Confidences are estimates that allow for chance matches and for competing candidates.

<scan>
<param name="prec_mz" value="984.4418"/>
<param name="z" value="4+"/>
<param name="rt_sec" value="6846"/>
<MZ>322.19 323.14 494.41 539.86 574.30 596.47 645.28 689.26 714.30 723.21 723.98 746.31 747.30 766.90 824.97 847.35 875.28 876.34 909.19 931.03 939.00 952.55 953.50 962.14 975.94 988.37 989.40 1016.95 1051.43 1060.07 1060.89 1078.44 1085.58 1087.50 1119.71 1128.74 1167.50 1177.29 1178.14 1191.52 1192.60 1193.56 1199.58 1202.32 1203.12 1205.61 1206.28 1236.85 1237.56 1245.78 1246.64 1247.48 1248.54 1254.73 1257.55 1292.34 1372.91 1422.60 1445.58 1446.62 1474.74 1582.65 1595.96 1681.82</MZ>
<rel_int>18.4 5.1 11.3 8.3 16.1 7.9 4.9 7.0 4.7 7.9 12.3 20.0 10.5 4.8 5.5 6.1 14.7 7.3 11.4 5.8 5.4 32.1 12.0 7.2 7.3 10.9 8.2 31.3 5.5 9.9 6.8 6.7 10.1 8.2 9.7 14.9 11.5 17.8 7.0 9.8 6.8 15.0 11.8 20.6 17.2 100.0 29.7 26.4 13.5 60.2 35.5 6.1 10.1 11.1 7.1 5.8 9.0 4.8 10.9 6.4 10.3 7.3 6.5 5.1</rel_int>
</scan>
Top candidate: (tmt)-VTGSASDC(cam)ALC(cam)AC(cam)PHSPPASFSPTC(cam)VLEGDHDFR
How sure: confident
Next best: n/a
PTMs: a TMT 6/10/11-plex tag on the N-terminus, carbamidomethylation on C8, carbamidomethylation on C11, carbamidomethylation on C13 and carbamidomethylation on C25; Bonds covered: 16 of 33; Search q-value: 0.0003; Protein match: Laminin subunit alpha-1 (LAMA1, P25391); Position in protein: 1442-1475; Observed mass: 3933.738 Da
Ions assigned: 322.19 is y2; 539.86 is b9^2+; 574.30 is y4 or b4; 645.28 is b5; 689.26 is y5; 723.21 is y12^2+; 746.31 is y6; 747.30 is y6 13C; 766.90 is y13^2+; 847.35 is b7; 875.28 is y7; 876.34 is y7 13C; 909.19 is b15^2+; 952.55 is b16^2+; 988.37 is y8; 1016.95 is y18^2+; 1060.07 is y19^2+; 1078.44 is b9; 1087.50 is y9; 1119.71 is b20-H2O^2+ or y20-H2O^2+; 1128.74 is y20^2+ or b20^2+; 1177.29 is y21^2+; 1191.52 is b10; 1192.60 is b10 13C; 1202.32 is b21^2+; 1205.61 is b32^3+; 1245.78 is b22^2+; 1257.55 is y22^2+; 1372.91 is y24^2+; 1422.60 is b12; 1445.58 is y12; 1446.62 is y12 13C; 1582.65 is b13

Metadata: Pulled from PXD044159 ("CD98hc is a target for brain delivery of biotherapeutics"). Source species: Homo sapiens. The digestion used trypsin. Mass spectrometer Orbitrap Fusion, fragmentation CID. Low-resolution MS/MS; allow 0.5 m/z on fragment masses.